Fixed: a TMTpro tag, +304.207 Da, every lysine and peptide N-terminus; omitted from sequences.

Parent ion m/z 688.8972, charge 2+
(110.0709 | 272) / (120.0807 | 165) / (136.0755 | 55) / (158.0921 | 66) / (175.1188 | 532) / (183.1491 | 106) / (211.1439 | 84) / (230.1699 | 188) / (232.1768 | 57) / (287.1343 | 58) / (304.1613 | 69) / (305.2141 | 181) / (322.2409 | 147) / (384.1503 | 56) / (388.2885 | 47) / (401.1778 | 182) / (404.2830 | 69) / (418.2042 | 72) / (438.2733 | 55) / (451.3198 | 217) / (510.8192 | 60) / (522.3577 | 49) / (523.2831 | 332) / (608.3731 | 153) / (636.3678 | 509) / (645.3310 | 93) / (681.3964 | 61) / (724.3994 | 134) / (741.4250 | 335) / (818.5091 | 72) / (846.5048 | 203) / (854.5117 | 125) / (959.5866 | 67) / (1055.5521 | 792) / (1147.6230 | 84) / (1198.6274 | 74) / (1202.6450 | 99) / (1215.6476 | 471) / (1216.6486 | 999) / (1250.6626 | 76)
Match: W(diox)IPLINER
Conf.: 0.90
Alternatives: n/a
Modified residues: dioxidation on W1
Chemical formula: C57[13C]7H102N14[15N]2O17
Error: +1.0 ppm
Explained intensity: 42%
Bonds covered: 6 of 7
From protein: Mitochondrial Rho GTPase 1 (Rhot1, Q8BG51)
Position in protein: 110-117
Observed mass: 1375.780 Da
Order not shown by the fragments: P3-L4
Peak identities:
y1	175.1188
b2	636.3678
y6	741.4250
b1	523.2831
b4	846.5048
y3-NH3	401.1778
tag ion	305.2141
a2	608.3731
y6-NH3	724.3994
y7	854.5117
y3	418.2042
a4	818.5091
y2	304.1613
b5	959.5866
y1-NH3	158.0921
y2-NH3	287.1343
int PLIN	438.2733

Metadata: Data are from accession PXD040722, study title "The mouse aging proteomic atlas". Sample origin: Mus musculus. Recorded for this sample: strain: C57BL/6J; genotype: wild type; mixed in run: ages 6, 15, 24 and 30 months. Protease: trypsin. Instrument | Orbitrap Fusion Lumos.